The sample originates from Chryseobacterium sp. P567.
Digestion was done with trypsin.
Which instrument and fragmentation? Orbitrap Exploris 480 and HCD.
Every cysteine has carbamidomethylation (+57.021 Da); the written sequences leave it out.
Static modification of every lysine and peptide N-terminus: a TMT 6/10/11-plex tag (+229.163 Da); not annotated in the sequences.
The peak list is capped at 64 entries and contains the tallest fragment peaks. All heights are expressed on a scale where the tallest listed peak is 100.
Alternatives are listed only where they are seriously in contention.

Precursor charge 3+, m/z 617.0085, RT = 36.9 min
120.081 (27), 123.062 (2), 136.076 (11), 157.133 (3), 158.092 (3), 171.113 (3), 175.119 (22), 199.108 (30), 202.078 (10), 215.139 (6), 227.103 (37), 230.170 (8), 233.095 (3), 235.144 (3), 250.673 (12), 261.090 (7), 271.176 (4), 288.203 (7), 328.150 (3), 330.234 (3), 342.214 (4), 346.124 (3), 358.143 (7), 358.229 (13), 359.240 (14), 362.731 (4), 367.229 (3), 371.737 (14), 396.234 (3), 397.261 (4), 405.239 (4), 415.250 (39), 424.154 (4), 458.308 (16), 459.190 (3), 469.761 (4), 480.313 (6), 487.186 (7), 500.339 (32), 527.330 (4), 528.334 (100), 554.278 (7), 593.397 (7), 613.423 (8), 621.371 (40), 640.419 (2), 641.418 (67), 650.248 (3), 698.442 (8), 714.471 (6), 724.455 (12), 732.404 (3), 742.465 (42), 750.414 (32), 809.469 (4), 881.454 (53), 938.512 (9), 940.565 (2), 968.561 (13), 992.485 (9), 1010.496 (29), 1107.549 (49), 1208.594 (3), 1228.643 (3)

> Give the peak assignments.
136.076 = immonium Y, 158.092 = y1-NH3, 171.113 = internal-GI, 175.119 = y1, 199.108 = internal-TP, 215.139 = internal-IT, 227.103 = internal-PE, 230.170 = intact tag, 233.095 = internal-EM-CO, 261.090 = internal-EM, 271.176 = y2-NH3, 288.203 = y2, 328.150 = internal-TPE, 330.234 = a1, 342.214 = y3-NH3, 358.143 = internal-PEM, 358.229 = b1, 359.240 = y3, 415.250 = b2, 424.154 = internal-MEY, 458.308 = y4, 459.190 = internal-TPEM, 487.186 = internal-PEME, 500.339 = a3, 528.334 = b3, 554.278 = y9 2+, 613.423 = a4, 621.371 = y5, 641.418 = b4, 650.248 = internal-PEMEY, 714.471 = a5, 724.455 = b5-H2O, 732.404 = y6-H2O, 742.465 = b5, 750.414 = y6, 881.454 = y7, 940.565 = a7, 968.561 = b7, 992.485 = y8-H2O, 1010.496 = y8, 1107.549 = y9, 1208.594 = y10, 1228.643 = b9

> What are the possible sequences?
{"QGIITPEMEYVAIR": "99%"}

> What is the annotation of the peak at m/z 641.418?
What appears at m/z 641.418 is b4, namely the first 4 residues (QGII), charge 1+.